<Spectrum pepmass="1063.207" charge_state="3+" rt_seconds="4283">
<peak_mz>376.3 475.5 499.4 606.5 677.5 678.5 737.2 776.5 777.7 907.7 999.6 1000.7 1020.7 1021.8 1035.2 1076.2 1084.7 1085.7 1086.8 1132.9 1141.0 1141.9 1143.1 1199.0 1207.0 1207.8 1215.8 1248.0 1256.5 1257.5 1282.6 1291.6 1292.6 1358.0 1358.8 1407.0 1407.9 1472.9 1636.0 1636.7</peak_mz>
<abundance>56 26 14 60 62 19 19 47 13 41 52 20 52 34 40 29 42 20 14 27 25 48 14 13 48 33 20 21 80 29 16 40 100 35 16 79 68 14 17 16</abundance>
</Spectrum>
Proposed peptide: (+229.16)-TPAGSQDISEQEYFDNGVLMVAMVK(+229.16) (prob. 99%)
Calculated monoisotopic mass: 3186.5983 Da
Share of listed intensity explained: 66%
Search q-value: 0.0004
Neutral mass: 3186.599 Da
Fragment ions: y1 = 376.3; y2 = 475.5; b3 = 499.4; y3 = 606.5; y4 = 677.5; y4 13C = 678.5; b12^2 = 737.2; y5 = 776.5; y5 13C = 777.7; y6 = 907.7; b8 = 999.6; b8 13C = 1000.7; y7 = 1020.7; y7 13C = 1021.8; b17^2 = 1035.2; b18^2 = 1084.7; b19^2 = 1141.0; b20^2 = 1207.0; b10 = 1215.8; b21^2 = 1256.5; b22-18^2 = 1282.6; b22^2 = 1291.6; b24^2 = 1407.0; b12 = 1472.9; b13 = 1636.0

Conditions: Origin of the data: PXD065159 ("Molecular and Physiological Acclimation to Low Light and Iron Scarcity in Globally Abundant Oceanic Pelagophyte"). The sample comes from Pelagomonas calceolata. Sample details: strain: CCMP1756; material: cells; medium: Aquil synthetic seawater; mixed conditions: iron replete, deplete and resupply at high and low light, day and night, plus pooled reference; fraction: 9. Proteolytic enzyme: trypsin. Peptides were fragmented with CID and the spectra were recorded on LTQ Orbitrap Velos. Fragments were measured at unit resolution, so match them within 0.5 m/z.